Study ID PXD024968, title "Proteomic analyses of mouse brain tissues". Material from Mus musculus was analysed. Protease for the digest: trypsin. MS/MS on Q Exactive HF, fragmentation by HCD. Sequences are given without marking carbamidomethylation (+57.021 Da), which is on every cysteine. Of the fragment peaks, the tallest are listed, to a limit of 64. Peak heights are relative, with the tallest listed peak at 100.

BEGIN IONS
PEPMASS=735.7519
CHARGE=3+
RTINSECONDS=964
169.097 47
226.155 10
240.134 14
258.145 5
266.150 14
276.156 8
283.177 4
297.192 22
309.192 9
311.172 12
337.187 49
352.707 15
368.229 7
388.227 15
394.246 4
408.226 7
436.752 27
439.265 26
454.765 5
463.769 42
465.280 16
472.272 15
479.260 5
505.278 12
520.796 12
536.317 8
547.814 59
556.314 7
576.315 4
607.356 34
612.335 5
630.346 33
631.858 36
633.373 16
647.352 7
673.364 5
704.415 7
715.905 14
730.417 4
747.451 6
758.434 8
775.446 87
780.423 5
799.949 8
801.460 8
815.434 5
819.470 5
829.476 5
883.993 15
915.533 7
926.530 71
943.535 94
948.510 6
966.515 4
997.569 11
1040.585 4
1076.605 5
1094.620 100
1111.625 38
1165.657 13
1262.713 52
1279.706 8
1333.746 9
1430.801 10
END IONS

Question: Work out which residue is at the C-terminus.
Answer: That is lysine (K).

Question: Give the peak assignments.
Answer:
  1094.620 y10
  943.535 b11
  775.446 b9
  926.530 y8
  547.814 y10++
  1262.713 y12
  337.187 APAP internal
  169.097 PA internal
  463.769 y8++
  1111.625 b13
  631.858 y12++
  607.356 b7
  630.346 y5
  436.752 b10++
  439.265 b5
  297.192 b3
  465.280 PAPAK internal
  883.993 y18++
  352.707 b8++
  472.272 b11++
  388.227 b9++
  266.150 PAP internal
  240.134 PAA internal
  715.905 y14++
  1165.657 y11
  505.278 PAPAPA internal
  311.172 PAAA internal
  520.796 b12++
  997.569 y9
  226.155 b2
  1430.801 y14
  1333.746 y13
  1279.706 b15
  276.156 y2
  758.434 y6
  536.317 b6
  799.949 y16++
  704.415 b8
  556.314 b13++
  368.229 b4
  408.226 PAAAP internal
  747.451 a9
  612.335 y5-H2O
  1076.605 y10-H2O
  258.145 y2-H2O
  829.476 y7
  454.765 y8-H2O++
  479.260 PAAAPA internal
  394.246 PAKP internal
  1040.585 b12

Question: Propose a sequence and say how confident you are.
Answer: KPAAAPAPAPAPAPAPAKPKEEK
P(correct): 0.99